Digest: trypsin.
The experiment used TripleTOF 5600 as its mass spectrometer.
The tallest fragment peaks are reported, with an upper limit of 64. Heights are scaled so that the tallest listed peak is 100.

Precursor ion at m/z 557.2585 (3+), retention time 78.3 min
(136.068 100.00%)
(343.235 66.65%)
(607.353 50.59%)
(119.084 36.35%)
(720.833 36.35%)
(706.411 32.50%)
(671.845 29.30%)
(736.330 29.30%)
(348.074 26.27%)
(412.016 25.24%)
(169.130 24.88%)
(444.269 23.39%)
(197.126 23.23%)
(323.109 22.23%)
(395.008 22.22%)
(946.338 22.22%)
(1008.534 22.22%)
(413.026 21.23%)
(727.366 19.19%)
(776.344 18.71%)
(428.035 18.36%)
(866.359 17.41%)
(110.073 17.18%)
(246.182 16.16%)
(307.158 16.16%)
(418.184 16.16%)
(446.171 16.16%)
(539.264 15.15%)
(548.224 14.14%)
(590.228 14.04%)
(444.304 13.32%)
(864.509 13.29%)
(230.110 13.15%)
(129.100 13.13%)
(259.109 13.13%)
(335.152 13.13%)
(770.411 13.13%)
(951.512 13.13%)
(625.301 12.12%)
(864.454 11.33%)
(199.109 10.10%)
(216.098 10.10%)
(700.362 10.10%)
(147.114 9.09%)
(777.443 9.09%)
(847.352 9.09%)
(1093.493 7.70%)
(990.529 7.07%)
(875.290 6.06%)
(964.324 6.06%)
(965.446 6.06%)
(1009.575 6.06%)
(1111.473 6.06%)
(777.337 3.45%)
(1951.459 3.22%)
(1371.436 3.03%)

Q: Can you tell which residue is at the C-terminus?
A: Lysine, symbol K.

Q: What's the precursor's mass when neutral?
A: Neutral mass = 3 × (m/z − 1.00728) = 1668.754 Da.

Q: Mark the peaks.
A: 343.235 = y3, 607.353 = y5, 720.833 = y14^2, 706.411 = y6, 671.845 = y14-98^2, 323.109 = b6-17^2, 946.338 = b10-18, 1008.534 = y10, 776.344 = y15-17^2, 866.359 = b10-98, 110.073 = H immonium, 246.182 = y2, 230.110 = b2, 951.512 = y9, 147.114 = y1, 777.443 = y7, 990.529 = y10-18, 875.290 = b9-18, 965.446 = b11-98

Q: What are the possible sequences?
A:
- TQS[Phospho]GAHGSSAVYTPVK, probability 95%

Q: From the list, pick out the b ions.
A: b2.

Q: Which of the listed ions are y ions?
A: y1, y2, y3, y5, y6, y7, y9, y10 and y14.

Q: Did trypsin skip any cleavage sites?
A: The peptide contains none.